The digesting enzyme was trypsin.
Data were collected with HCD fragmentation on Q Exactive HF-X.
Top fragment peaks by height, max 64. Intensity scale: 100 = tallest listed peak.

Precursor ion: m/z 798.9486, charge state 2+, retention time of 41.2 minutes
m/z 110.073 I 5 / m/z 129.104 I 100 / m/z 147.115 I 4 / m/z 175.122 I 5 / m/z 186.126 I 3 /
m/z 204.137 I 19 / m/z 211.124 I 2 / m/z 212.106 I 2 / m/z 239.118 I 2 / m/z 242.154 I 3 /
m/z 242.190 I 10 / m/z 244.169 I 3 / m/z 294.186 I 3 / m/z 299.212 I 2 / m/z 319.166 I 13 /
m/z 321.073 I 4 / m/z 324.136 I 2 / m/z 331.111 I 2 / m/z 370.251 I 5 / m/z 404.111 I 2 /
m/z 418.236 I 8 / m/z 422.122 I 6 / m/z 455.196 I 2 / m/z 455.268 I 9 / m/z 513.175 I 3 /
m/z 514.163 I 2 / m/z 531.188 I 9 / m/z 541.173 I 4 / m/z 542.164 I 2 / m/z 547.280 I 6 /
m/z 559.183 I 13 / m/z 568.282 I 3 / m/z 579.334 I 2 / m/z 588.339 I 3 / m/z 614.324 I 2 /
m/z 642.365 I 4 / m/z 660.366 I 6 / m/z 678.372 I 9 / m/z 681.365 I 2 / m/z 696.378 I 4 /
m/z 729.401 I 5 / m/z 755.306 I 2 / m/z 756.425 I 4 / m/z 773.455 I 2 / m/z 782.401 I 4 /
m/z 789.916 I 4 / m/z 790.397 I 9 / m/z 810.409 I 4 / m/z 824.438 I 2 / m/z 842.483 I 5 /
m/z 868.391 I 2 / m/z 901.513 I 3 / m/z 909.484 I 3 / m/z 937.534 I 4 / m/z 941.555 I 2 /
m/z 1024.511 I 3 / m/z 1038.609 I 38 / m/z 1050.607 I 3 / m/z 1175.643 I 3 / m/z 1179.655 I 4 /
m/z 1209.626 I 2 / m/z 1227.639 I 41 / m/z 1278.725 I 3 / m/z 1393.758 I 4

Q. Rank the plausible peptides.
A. AGLKPNDQILEVDGK
Estimated confidence: near certain, 99%

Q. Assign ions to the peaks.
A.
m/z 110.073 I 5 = ? / m/z 129.104 I 100 = y1-H2O / m/z 147.115 I 4 = y1 / m/z 175.122 I 5 = ? / m/z 186.126 I 3 = y2-H2O /
m/z 204.137 I 19 = y2 / m/z 211.124 I 2 = ? / m/z 212.106 I 2 = ? / m/z 239.118 I 2 = ? / m/z 242.154 I 3 = b3 /
m/z 242.190 I 10 = ? / m/z 244.169 I 3 = ? / m/z 294.186 I 3 = ? / m/z 299.212 I 2 = GLK internal / m/z 319.166 I 13 = y3 /
m/z 321.073 I 4 = ? / m/z 324.136 I 2 = ? / m/z 331.111 I 2 = ? / m/z 370.251 I 5 = b4 / m/z 404.111 I 2 = ? /
m/z 418.236 I 8 = y4 / m/z 422.122 I 6 = ? / m/z 455.196 I 2 = PNDQ internal / m/z 455.268 I 9 = ? / m/z 513.175 I 3 = ? /
m/z 514.163 I 2 = ? / m/z 531.188 I 9 = ? / m/z 541.173 I 4 = ? / m/z 542.164 I 2 = ? / m/z 547.280 I 6 = y5 /
m/z 559.183 I 13 = ? / m/z 568.282 I 3 = PNDQI internal / m/z 579.334 I 2 = ? / m/z 588.339 I 3 = ? / m/z 614.324 I 2 = y11 2+ /
m/z 642.365 I 4 = ? / m/z 660.366 I 6 = y6 / m/z 678.372 I 9 = y12 2+ / m/z 681.365 I 2 = PNDQIL internal / m/z 696.378 I 4 = b7 /
m/z 729.401 I 5 = ? / m/z 755.306 I 2 = ? / m/z 756.425 I 4 = y7-NH3 / m/z 773.455 I 2 = y7 / m/z 782.401 I 4 = ? /
m/z 789.916 I 4 = ? / m/z 790.397 I 9 = ? / m/z 810.409 I 4 = ? / m/z 824.438 I 2 = b8 / m/z 842.483 I 5 = ? /
m/z 868.391 I 2 = ? / m/z 901.513 I 3 = y8 / m/z 909.484 I 3 = ? / m/z 937.534 I 4 = ? / m/z 941.555 I 2 = ? /
m/z 1024.511 I 3 = ? / m/z 1038.609 I 38 = ? / m/z 1050.607 I 3 = b10 / m/z 1175.643 I 3 = ? / m/z 1179.655 I 4 = b11 /
m/z 1209.626 I 2 = y11-H2O / m/z 1227.639 I 41 = y11 / m/z 1278.725 I 3 = b12 / m/z 1393.758 I 4 = b13

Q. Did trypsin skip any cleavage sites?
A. No missed cleavages.

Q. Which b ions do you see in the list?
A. b3, b4, b7, b8, b10, b11, b12 and b13.

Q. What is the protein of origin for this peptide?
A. Carboxy-terminal processing protease CtpA (ctpA, A0A2X0QGP3, Brochothrix thermosphacta), residues 169 to 183; it is shared, with other genes numbering 1.